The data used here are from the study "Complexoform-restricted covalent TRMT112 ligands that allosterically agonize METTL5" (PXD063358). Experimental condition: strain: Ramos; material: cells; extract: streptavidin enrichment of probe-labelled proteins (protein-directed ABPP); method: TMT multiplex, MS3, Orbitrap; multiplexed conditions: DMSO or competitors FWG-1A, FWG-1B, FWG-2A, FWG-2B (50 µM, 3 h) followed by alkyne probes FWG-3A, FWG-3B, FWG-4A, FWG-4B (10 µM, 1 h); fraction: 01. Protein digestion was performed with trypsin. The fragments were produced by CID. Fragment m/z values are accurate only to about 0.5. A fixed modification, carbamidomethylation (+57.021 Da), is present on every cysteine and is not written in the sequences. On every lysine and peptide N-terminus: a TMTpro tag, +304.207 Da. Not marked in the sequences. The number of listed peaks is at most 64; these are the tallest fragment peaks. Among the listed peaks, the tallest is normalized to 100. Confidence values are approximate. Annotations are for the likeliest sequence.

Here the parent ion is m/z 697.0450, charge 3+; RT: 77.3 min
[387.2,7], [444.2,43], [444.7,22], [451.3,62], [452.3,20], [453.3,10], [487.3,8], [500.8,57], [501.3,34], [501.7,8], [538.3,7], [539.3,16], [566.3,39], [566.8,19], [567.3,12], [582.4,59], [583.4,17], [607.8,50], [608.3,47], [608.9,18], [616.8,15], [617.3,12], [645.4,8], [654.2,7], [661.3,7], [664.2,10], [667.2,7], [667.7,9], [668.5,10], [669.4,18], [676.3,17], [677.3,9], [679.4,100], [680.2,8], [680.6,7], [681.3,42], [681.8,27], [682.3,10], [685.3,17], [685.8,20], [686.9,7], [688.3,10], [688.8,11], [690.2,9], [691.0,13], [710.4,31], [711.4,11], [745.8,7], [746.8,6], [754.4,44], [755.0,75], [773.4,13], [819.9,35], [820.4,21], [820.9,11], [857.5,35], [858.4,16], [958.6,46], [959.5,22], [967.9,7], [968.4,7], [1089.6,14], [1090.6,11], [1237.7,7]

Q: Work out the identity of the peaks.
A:
387.2	b4^2
444.2	b5^2
451.3	y1
452.3	y1 M+1
500.8	b6^2
539.3	b2
566.3	b7^2
582.4	y2
583.4	y2 M+1
607.8	b8-H2O^2
616.8	b8^2
681.3	b9-H2O^2
710.4	y3
711.4	y3 M+1
754.4	b10^2
773.4	b4
819.9	b11^2
857.5	y4
858.4	y4 M+1
958.6	y5
959.5	y5 M+1
1089.6	y6
1090.6	y6 M+1

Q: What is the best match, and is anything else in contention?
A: AYPHNLMTFQMK (prob. 0.99)